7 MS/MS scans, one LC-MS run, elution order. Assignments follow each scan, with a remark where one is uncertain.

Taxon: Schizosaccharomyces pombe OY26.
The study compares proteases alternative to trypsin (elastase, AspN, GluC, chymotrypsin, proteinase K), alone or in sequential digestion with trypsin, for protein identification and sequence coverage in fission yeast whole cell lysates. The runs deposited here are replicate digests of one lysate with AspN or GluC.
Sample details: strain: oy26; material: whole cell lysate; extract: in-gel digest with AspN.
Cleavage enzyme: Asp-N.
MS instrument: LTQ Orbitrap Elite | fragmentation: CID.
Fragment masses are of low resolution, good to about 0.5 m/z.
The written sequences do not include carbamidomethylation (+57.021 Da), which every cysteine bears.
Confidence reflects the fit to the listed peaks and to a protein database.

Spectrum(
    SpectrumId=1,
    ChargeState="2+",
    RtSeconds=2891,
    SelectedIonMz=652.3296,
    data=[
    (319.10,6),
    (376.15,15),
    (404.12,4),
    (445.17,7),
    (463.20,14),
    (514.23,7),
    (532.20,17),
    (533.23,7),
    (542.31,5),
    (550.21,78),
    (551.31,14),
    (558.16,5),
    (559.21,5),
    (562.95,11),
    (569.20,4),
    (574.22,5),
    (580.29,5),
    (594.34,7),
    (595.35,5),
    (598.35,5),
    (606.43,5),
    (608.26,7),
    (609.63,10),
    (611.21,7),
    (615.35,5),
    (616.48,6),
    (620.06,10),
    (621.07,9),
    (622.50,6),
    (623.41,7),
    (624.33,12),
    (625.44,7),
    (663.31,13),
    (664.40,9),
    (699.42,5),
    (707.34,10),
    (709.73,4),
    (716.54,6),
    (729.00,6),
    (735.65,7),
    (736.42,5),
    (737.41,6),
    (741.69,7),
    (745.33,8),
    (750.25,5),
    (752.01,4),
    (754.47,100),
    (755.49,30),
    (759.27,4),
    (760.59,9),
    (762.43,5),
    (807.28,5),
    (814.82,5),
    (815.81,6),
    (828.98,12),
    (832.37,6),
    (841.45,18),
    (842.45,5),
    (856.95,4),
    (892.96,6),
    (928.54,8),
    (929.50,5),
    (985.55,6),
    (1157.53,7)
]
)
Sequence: GVEKQVISSGN(deam)GQ (high, 95%)
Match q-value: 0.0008
Identified fragments:
319.10 → y3
376.15 → y4
445.17 → y5-18
463.20 → y5
514.23 → a5
532.20 → y6-18
542.31 → b5
550.21 → y6
551.31 → y6 isotope
623.41 → b6-18
624.33 → b6-17
663.31 → y7
737.41 → b7-17
745.33 → y8-17
754.47 → b7
755.49 → b7 isotope
762.43 → y8
841.45 → b8
842.45 → b8 isotope
928.54 → b9
929.50 → b9 isotope
985.55 → b10
1157.53 → b12

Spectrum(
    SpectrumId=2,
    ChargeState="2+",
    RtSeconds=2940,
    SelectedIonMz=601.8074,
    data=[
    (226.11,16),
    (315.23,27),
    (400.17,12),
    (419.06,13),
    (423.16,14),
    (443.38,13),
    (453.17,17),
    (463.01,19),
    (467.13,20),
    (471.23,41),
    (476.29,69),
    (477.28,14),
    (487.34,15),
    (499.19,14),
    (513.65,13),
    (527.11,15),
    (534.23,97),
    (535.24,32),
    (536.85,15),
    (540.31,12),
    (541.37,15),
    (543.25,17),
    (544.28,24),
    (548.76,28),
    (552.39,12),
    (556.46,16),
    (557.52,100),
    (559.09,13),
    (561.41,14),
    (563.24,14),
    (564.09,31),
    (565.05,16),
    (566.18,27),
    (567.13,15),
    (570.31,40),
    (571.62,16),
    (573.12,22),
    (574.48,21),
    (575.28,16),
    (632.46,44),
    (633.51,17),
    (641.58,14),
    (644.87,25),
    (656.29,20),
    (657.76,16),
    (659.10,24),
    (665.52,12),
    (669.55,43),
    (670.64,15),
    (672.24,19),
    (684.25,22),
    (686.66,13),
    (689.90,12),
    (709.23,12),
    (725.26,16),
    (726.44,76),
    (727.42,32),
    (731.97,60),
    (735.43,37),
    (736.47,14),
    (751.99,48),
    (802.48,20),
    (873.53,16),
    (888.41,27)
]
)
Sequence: DAAAAAVRPGTTT picked at isotope +1 (very low, 30%); else DAAAAAVR(cit)PGTTT (very low, 5%)
Identified fragments for the leading candidate:
400.17 → b5
471.23 → b6
476.29 → y5
477.28 → y5 isotope
552.39 → b7-18
570.31 → b7
632.46 → y6
633.51 → y6 isotope
726.44 → b8
727.42 → b8 isotope
802.48 → y8
873.53 → y9

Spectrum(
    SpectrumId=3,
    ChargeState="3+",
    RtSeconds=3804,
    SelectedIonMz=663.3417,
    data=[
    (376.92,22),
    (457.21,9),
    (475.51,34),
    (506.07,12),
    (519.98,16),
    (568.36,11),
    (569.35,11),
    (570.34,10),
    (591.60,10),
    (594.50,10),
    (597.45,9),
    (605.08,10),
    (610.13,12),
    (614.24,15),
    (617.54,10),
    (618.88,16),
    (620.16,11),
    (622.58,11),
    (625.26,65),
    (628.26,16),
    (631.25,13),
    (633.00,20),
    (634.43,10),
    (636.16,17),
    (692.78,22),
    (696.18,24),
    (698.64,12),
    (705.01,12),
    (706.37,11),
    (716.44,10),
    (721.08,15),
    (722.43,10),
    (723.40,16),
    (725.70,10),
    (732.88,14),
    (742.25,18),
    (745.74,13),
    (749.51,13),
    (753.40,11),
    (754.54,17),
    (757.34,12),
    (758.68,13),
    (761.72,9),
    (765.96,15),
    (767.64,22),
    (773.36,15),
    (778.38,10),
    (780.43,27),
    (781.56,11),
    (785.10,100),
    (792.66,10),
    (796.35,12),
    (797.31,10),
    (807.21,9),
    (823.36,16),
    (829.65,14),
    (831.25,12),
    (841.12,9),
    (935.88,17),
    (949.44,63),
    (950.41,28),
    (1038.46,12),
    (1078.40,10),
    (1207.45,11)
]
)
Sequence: DRGKPLIEEPEENYGIK picked at isotope +1 (very high, 99%)
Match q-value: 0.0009
Identified fragments:
457.21 → b4
475.51 → y8^2
519.98 → b9^2
568.36 → b10^2
594.50 → y5
633.00 → b11^2
706.37 → y6-17
723.40 → y6
754.54 → b13^2
765.96 → y13^2
780.43 → b7
781.56 → b7 isotope
949.44 → y8
950.41 → y8 isotope
1038.46 → b9
1078.40 → y9
1207.45 → y10

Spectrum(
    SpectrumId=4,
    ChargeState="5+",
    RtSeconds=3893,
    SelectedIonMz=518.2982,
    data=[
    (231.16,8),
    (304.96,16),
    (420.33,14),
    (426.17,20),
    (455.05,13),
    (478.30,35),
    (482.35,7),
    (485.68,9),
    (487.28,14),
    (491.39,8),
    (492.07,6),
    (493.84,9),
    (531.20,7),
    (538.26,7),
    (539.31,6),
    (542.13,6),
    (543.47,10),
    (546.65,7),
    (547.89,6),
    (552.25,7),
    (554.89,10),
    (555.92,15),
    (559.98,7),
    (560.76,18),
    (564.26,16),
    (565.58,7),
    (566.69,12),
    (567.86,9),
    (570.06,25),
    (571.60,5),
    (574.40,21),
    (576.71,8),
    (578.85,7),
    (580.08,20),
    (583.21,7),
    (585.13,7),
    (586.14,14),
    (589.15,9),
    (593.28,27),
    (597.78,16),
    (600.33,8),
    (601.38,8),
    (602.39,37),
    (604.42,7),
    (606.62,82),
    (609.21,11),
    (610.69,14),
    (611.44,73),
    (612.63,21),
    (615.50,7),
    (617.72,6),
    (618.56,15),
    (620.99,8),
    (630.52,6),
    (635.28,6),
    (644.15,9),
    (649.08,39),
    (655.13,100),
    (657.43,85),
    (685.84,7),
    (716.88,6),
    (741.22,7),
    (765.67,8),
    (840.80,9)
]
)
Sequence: TVRFNVLRVVKHTEGPKQFGKF (high, 90%)
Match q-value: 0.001
Identified fragments:
426.17 → y11^3 or y7^2
455.05 → y8^2
487.28 → b4-17
493.84 → b8^2
543.47 → b9^2
570.06 → y10^2
600.33 → b5-18
609.21 → y5-17
655.13 → b17^3
765.67 → b20^3
840.80 → b14^2

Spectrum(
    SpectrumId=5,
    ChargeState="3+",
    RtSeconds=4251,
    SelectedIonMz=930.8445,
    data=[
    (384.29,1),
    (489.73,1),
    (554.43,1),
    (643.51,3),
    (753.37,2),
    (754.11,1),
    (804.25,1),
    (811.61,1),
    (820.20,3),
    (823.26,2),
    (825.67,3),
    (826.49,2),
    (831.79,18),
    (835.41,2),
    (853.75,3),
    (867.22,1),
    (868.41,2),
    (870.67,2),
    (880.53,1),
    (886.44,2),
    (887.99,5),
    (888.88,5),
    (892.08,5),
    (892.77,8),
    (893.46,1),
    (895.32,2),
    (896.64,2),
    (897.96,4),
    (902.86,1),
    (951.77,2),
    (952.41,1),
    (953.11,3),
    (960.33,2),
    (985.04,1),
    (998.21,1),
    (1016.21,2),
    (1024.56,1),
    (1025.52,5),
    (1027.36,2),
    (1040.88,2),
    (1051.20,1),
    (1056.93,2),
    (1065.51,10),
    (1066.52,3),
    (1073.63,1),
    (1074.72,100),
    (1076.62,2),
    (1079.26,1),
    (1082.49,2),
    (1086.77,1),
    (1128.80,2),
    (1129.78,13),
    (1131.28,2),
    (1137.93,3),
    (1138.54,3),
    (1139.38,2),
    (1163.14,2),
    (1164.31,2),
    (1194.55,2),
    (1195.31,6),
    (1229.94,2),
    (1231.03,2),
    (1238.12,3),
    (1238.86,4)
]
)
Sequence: DAKSLQPFKLPGGTIEENRSRHPLV picked at isotope +1 (very high, 98%)
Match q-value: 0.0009
Identified fragments:
643.51 → b6
831.79 → y15^2
887.99 → y16^2
1025.52 → y18^2
1065.51 → y19-18^2 or y19-17^2
1128.80 → b10
1238.12 → y22^2

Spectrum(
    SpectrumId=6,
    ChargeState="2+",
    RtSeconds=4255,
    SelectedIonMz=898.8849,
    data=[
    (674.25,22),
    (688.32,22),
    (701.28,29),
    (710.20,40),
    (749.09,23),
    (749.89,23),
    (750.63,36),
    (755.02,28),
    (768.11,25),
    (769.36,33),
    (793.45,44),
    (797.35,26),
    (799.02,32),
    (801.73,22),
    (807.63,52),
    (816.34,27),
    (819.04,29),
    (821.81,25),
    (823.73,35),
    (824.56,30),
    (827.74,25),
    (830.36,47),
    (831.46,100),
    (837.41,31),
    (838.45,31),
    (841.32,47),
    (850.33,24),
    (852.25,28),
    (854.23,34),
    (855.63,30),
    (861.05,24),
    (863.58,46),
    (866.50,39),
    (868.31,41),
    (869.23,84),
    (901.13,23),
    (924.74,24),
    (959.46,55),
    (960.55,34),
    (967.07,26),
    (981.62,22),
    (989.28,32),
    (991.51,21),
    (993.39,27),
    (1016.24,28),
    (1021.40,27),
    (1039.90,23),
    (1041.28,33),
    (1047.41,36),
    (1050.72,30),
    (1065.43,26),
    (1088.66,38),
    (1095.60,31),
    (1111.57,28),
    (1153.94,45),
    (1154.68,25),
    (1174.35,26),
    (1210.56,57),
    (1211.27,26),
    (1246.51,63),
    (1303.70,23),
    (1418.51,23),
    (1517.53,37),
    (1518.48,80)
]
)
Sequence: DAVTKDAEESQEDVEM picked at isotope +1 (very high, 99%)
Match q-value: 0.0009
Identified fragments:
701.28 → b7
830.36 → b8
837.41 → y7
959.46 → b9
960.55 → b9 isotope
1095.60 → y9
1174.35 → b11
1303.70 → b12
1418.51 → b13
1517.53 → b14

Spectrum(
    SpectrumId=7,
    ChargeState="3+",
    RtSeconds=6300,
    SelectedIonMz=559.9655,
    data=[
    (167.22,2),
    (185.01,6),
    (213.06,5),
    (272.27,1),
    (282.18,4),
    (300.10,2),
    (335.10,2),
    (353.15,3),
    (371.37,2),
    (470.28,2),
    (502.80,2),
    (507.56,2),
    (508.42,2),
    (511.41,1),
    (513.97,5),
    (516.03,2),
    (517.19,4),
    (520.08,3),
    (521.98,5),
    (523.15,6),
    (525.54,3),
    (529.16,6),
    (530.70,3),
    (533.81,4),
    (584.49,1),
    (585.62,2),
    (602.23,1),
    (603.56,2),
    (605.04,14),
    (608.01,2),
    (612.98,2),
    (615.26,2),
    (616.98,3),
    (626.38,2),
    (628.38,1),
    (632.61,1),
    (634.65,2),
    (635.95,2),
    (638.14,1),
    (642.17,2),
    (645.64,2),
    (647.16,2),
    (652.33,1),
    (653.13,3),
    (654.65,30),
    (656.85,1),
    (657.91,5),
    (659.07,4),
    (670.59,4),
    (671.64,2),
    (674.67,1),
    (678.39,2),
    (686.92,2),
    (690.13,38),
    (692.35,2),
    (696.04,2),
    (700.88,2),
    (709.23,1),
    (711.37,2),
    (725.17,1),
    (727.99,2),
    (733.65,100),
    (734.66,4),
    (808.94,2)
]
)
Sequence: (+26)-DASAVEAFRKSLTSLG (low, 40%)
Identified fragments:
185.01 → a2
213.06 → b2
300.10 → b3
605.04 → y11^2
654.65 → y12^2
690.13 → y13^2
733.65 → y14^2